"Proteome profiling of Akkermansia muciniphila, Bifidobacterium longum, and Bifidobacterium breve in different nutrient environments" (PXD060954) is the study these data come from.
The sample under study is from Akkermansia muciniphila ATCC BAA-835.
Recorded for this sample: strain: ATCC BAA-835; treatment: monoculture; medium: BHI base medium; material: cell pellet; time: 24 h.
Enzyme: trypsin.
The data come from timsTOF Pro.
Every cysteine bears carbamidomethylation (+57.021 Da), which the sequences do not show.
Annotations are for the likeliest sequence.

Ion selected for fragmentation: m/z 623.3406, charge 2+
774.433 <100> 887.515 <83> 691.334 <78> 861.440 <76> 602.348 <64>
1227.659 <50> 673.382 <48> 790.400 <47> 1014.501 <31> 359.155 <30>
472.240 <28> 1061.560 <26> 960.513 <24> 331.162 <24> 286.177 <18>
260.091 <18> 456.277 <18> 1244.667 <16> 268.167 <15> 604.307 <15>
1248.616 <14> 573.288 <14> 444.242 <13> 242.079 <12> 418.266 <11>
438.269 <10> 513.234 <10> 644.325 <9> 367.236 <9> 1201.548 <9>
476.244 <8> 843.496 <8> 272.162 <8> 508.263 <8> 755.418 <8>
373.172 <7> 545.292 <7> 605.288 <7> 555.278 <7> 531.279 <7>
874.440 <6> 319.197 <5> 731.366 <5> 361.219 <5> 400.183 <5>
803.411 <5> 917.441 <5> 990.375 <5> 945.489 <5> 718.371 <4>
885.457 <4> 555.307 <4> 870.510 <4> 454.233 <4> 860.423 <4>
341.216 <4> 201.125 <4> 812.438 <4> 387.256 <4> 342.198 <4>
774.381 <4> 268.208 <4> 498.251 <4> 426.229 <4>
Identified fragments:
319.197 → y3
418.266 → y4
602.348 → y6
673.382 → y7
774.433 → y8
887.515 → y9
260.091 → b3
359.155 → b4
472.240 → b5
573.288 → b6
644.325 → b7
201.125 → y2-NH3
242.079 → b3-H2O
454.233 → b5-H2O
555.278 → b6-H2O
331.162 → a4
444.242 → a5
545.292 → a6
268.167 → int LTA-H2O
272.162 → int VTA
286.177 → int LTA
Sequence: GSDVLTAPSVTAK (prob. 0.90)
Mods: none | Intensity explained: 48% | Cleavages seen: 7 of 12 | From protein: Type II and III secretion system protein (Amuc_1098, B2UR39) | Taxon: Akkermansia muciniphila